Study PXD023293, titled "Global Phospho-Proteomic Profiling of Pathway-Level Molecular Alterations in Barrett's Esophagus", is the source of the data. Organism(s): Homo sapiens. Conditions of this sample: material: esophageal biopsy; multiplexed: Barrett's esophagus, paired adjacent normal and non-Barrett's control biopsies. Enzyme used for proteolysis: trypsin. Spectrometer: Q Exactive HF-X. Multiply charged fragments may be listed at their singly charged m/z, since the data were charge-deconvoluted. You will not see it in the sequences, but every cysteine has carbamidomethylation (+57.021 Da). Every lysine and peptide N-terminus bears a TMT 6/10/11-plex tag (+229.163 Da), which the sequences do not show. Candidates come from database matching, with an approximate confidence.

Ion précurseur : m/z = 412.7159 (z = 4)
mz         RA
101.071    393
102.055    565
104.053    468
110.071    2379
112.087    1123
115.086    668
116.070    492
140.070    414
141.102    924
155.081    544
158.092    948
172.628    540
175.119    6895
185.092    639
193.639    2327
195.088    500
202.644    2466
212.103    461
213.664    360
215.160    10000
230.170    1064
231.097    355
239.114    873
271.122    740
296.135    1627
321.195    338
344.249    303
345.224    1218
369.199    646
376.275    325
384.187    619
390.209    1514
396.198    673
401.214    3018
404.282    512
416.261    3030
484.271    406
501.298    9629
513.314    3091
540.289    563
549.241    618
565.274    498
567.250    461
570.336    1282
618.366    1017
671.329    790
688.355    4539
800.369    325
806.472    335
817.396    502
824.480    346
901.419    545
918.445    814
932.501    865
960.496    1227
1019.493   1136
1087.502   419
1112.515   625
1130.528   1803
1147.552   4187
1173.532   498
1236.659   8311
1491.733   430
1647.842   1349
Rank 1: RN[Deamidated]QTTEMRPER (prob. 99%)
PTMs: deamidation on N2
Formula: C63[13C]4H115N22[15N]O23S
Matched intensity: 49%
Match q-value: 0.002
Source protein: Cornulin (CRNN, Q9UBG3)
Organism: Homo sapiens
Measured neutral mass: 1646.834 Da
Order not fixed by the main ion series: M7-R8, P9-E10
Annotation:
- 101.07: Q immonium
- 102.06: E immonium
- 104.05: M immonium
- 112.09: R-NH3 immonium
- 158.09: y(1)-NH3
- 175.12: y(1)
- 193.64: b(1)++
- 230.17: whole tag
- 231.10: internal-TE
- 384.19: y(3)-NH3
- 401.21: y(3)
- 484.27: b(2)-NH3
- 501.30: b(2)
- 540.29: y(4)-NH3
- 565.27: y(9)-H2O++
- 671.33: y(5)-NH3
- 688.36: y(5)
- 800.37: y(6)-NH3
- 817.40: y(6)
- 901.42: y(7)-NH3
- 918.45: y(7)
- 932.50: a(6)
- 960.50: b(6)
- 1019.49: y(8)
- 1130.53: y(9)-NH3
- 1147.55: y(9)
- 1647.84: parent